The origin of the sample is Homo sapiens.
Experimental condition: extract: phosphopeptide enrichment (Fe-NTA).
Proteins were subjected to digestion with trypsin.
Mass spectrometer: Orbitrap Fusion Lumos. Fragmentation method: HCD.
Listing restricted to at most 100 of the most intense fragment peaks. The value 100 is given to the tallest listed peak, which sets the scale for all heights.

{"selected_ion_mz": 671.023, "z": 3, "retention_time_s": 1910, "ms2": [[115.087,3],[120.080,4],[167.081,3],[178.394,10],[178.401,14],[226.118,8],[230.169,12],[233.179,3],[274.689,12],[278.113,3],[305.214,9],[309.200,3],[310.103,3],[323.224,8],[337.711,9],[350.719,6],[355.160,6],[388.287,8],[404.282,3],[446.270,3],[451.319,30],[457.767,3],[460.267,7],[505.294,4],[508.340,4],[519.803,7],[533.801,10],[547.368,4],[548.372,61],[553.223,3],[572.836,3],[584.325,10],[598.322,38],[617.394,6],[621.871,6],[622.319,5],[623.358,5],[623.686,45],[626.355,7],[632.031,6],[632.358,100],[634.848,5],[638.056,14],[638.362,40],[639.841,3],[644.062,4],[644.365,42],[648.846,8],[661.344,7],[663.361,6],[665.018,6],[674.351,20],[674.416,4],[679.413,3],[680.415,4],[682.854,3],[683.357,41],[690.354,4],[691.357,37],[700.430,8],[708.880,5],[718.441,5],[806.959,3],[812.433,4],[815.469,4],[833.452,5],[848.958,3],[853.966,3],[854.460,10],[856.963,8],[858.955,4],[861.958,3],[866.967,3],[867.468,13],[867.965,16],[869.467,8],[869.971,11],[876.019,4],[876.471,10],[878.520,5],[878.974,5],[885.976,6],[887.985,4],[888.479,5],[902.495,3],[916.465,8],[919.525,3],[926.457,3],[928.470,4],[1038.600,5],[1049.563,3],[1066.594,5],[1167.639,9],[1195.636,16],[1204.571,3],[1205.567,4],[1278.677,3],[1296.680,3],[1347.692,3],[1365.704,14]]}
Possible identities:
1. (tmtpro)-RGLNSSFETS(ph)PK(tmtpro) (confidence 0.99)
Mods: a TMTpro tag on the N-terminus, phosphorylation on S10 and a TMTpro tag on K12; Monoisotopic mass: 2010.0433 Da; Share of listed intensity explained: 35%; Bonds covered: 6 of 11; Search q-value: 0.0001; Protein match: Serine/threonine-protein kinase VRK3 (VRK3, Q8IV63); Residues: 50-61; Species: Homo sapiens; Precursor neutral mass: 2010.047 Da; Stretches of unproven order: R1-S6
Labelled peaks: 548.372 is y2, 683.357 is b10-H3PO4++, 638.362 is prec-H3PO4+++, 598.322 is b8++, 451.319 is y1, 1195.636 is b8, 1365.704 is b10-H3PO4, 274.689 is y2++, 533.801 is b7++, 305.214 is tag ion, 1167.639 is a8, 648.846 is b9++, 460.267 is b6++, 665.018 is prec-H2O+++, 617.394 is y3-H3PO4, 718.441 is y4-H3PO4, 1066.594 is b7, 1038.600 is a7, 120.080 is imm. F, 815.469 is b5-NH3, 919.525 is b6, 309.200 is y3-H3PO4++, 902.495 is b6-NH3, 1296.680 is b9, 639.841 is b9-H2O++, 1049.563 is b7-NH3, 1278.677 is b9-H2O